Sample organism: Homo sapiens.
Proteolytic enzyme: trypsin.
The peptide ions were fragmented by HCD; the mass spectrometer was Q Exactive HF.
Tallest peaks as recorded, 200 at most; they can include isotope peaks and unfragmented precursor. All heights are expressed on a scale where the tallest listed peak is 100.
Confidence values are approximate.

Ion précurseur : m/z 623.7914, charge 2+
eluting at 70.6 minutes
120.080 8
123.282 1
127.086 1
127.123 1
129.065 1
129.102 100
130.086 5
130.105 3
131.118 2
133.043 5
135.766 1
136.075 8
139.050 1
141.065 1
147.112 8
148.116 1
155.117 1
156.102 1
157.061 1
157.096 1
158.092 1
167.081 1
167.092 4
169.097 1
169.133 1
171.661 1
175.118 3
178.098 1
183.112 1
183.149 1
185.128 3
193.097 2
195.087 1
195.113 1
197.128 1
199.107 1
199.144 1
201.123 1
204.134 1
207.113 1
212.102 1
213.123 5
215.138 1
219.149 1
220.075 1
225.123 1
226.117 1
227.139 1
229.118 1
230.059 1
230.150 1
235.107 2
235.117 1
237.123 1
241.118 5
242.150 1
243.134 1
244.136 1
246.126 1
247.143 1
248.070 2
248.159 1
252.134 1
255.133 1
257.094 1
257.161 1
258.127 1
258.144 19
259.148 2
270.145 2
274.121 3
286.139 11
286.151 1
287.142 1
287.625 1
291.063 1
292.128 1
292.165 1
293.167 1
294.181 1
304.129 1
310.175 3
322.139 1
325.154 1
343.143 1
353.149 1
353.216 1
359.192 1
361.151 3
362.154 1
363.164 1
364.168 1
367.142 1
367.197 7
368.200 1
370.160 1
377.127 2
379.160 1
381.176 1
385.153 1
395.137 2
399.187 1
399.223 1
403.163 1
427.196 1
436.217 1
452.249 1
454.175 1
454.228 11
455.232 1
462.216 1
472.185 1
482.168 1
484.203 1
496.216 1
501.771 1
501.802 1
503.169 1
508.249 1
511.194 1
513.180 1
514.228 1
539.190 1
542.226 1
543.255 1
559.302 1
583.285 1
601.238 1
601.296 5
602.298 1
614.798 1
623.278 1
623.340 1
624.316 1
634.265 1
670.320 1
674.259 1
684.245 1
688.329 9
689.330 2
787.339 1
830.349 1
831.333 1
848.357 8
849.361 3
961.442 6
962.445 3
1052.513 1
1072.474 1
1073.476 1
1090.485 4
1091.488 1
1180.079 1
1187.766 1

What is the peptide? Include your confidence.
[+57.0215]-VELC[+57.0215]SFSGYK [90%]

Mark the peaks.
147.112 [y1], 310.175 [y2], 367.197 [y3], 454.228 [y4], 601.296 [y5], 688.329 [y6], 848.357 [y7], 961.442 [y8], 1090.485 [y9], 157.096 [b1], 286.139 [b2], 399.223 [b3], 130.086 [y1-NH3], 292.165 [y2-H2O], 436.217 [y4-H2O], 583.285 [y5-H2O], 670.320 [y6-H2O], 830.349 [y7-H2O], 831.333 [y7-NH3], 1072.474 [y9-H2O], 129.102 [a1], 258.144 [a2], 207.113 [int SF-CO], 215.138 [int EL-CO], 220.075 [int C[+57.0215]S-CO], 225.123 [int EL-H2O], 230.059 [int C[+57.0215]S-H2O], 235.107 [int SF], 243.134 [int EL], 246.126 [int LC[+57.0215]-CO], 248.070 [int C[+57.0215]S], 274.121 [int LC[+57.0215]], 292.128 [int FSG], 304.129 [int SFS-H2O], 322.139 [int SFS], 343.143 [int LC[+57.0215]S-H2O], 361.151 [int LC[+57.0215]S], 377.127 [int C[+57.0215]SF-H2O], 379.160 [int SFSG], 385.153 [int ELC[+57.0215]-H2O], 395.137 [int C[+57.0215]SF], 403.163 [int ELC[+57.0215]], 482.168 [int C[+57.0215]SFS], 120.080 [immonium F], 133.043 [immonium C(cam)], 136.075 [immonium Y], 130.105 [a1 iso1], 148.116 [y1 iso1], 259.148 [a2 iso1], 287.142 [b2 iso1], 362.154 [int LC[+57.0215]S iso1], 368.200 [y3 iso1], 455.232 [y4 iso1], 602.298 [y5 iso1], 689.330 [y6 iso1], 849.361 [y7 iso1], 962.445 [y8 iso1], 1073.476 [y9-H2O iso1], 1091.488 [y9 iso1]

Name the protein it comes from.
Large ribosomal subunit protein eL24 (RPL24, P83731), residues 3 to 12.

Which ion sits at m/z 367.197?
The annotation at m/z 367.197 is y3, which stands for the last 3 residues (GYK), charge 1+.